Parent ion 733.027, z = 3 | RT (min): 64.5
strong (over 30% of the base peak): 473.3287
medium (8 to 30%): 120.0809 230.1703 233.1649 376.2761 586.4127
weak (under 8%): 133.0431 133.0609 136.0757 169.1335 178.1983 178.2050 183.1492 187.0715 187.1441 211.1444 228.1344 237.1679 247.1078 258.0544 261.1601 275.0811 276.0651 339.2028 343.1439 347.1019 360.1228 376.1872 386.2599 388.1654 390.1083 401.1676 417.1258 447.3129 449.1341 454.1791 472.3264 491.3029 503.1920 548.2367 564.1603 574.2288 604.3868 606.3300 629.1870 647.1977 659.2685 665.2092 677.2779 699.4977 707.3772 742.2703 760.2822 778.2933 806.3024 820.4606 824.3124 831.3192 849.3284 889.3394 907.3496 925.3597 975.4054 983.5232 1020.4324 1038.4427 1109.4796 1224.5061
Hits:
  FLDGDEM(ox)TLADC(cam)NLLPK(tmt), probability 99%
Calculated monoisotopic mass: 2196.0645 Da; Backbone bonds with an ion: 13 of 16; Protein match: Chloride intracellular channel protein 4 (Clic4, Q9QYB1); Position in protein: 178-194; Observed mass: 2196.059 Da; Order taken from the database: F1-L2, G4-D5, C12-N13
Labelled peaks: 120.08 (imm(F)) | 133.04 (imm(C(cam))) | 183.15 (internal LP-CO) | 187.07 (internal AD) | 211.14 (internal LP) | 228.13 (internal NL) | 230.17 (whole tag) | 233.16 (a2) | 237.17 (y2 2+) | 261.16 (b2) | 275.08 (internal C(cam)N) | 276.07 (internal DC(cam)) | 347.10 (internal ADC(cam)) | 376.19 (b3) | 376.28 (y1) | 388.17 (internal C(cam)NL) | 390.11 (internal DC(cam)N) | 401.17 (internal LDGD) | 417.13 (internal DGDE) | 449.13 (internal GDEM(ox)) | 473.33 (y2) | 503.19 (internal DC(cam)NL) | 548.24 (b5) | 586.41 (y3) | 659.27 (b6-H2O) | 677.28 (b6) | 699.50 (y4) | 806.30 (b7-H2O) | 824.31 (b7) | 907.35 (b8-H2O) | 925.36 (b8) | 1020.43 (b9-H2O) | 1038.44 (b9) | 1109.48 (b10) | 1224.51 (b11)

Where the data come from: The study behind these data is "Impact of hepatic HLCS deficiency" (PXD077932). Source species: Mus musculus. Sample conditions: run type: fraction series; material: liver; genotype: Hlcs floxed; time: 24 h fasted; tmt mix: eGFP-injected control and iCre-injected Hlcs liver knockout; fraction: 15. The protease here was trypsin. Instrument: Orbitrap Fusion Lumos; fragmentation: HCD.